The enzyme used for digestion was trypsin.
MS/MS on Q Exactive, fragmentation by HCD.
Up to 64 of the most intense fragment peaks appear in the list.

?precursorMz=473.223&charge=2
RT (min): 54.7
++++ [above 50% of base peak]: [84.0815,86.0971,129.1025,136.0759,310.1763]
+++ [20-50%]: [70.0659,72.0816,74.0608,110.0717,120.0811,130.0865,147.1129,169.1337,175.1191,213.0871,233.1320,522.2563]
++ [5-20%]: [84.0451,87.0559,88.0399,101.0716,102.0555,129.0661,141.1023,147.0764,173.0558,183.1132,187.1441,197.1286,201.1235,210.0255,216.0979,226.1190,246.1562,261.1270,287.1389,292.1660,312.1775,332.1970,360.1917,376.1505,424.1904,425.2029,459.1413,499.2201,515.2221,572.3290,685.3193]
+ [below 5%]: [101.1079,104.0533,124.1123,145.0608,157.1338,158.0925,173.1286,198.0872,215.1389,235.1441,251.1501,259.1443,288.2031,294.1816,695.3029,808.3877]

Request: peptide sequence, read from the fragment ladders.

With a charge of 2+, the precursor at m/z 473.223 amounts to 944.431 Da as a neutral molecule.

y-ion ladder, read starting at the C-terminus, from H2O plus a proton (19.018):
y1 147.1129: +128.0951 = K
y2 310.1763: +163.0634 = Y
y3 425.2029: +115.0266 = D
y4 522.2563: +97.0534 = P
y5 685.3193: +163.0630 = Y
MH+ exceeds the last y ion by 260.12, corresponding to a gap that may be L/I + M(+15.99), or P + Y (this step gives no order)

b ions: N-terminus first, starting mass one proton (1.007):
b2 261.1270: +260.1197 = a gap that may be L/I + M(+15.99), or P + Y (this step gives no order)
b3 424.1904: +163.0634 = Y

Sequence with mass gaps: (260.1197 Da)YPDYK.

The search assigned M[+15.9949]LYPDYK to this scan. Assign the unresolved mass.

260.1197 Da is M[+15.9949]L, whose residues add up to 260.119.
Total: 944.431 Da calculated, 944.431 Da from the precursor.

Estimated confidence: very high, 98%
Ion assignments: immonium L/I 86.0971, y(1)-H2O 129.1025, immonium Y 136.0759, y(2) 310.1763, immonium K-NH3 84.0815, a(2) 233.1320, y(1) 147.1129, immonium P 70.0659, y(4) 522.2563, int(PD) 213.0871, y(1)-NH3 130.0865, b(3)-CH4SO 360.1917, b(2) 261.1270, int(YPD) 376.1505, b(2)-CH4SO 197.1286, b(3) 424.1904, y(5) 685.3193, y(2)-H2O 292.1660, immonium D 88.0399, y(3) 425.2029, immonium K 101.1079, immonium M 104.0533